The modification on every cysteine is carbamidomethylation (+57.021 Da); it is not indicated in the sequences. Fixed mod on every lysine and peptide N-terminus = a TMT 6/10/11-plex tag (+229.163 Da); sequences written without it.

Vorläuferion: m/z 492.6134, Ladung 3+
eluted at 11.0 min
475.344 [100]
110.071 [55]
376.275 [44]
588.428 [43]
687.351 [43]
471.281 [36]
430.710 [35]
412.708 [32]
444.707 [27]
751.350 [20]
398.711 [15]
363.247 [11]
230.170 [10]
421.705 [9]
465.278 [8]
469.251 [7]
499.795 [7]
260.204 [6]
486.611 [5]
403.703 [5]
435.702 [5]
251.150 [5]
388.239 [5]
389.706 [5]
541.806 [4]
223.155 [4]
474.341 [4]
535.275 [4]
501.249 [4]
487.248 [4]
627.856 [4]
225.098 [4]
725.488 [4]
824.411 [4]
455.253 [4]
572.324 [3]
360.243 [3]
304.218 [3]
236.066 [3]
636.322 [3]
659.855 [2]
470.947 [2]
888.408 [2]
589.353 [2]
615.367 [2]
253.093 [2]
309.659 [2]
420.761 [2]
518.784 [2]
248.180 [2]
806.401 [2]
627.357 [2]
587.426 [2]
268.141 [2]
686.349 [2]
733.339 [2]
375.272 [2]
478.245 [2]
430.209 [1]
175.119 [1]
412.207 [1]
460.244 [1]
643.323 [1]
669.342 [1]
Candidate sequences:
* GTM(ox)TDHLVK (99%)
Precursor mass error: -2.4 ppm
Explained intensity: 70%
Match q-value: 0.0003
Order not fixed by the main ion series: G1-T2
Peak labels: 110.07: Imm-H, 223.16: HL-CO internal, 225.10: DH-CO internal, 230.17: whole tag, 251.15: HL internal, 253.09: DH internal, 360.24: a2, 363.25: y4++, 376.28: y1, 388.24: b2, 420.76: y5++, 435.70: b6-H2O++, 444.71: b6++, 471.28: y6++, 475.34: y2, 486.61: prec-H2O+++, 501.25: b7++, 535.28: b3, 572.32: b4-CH4SO, 588.43: y3, 636.32: b4, 687.35: b5-CH4SO, 725.49: y4, 733.34: b5-H2O, 751.35: b5, 824.41: b6-CH4SO, 888.41: b6

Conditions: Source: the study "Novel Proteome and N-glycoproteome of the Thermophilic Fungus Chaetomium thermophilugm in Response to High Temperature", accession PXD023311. Material from Thermochaetoides thermophila was analysed. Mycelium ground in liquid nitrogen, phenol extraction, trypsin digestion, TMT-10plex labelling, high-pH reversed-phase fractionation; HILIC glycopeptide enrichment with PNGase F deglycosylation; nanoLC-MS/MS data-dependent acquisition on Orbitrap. Recorded for this sample: strain: CGMCC 3.17990; material: mycelium; medium: CCM medium; time: 3 days growth; temperature: 30, 50 and 55 °C mixed in one TMT set; fraction: 18. The proteins had been digested by trypsin. Tandem mass spectra were obtained on Q Exactive Plus by means of HCD fragmentation.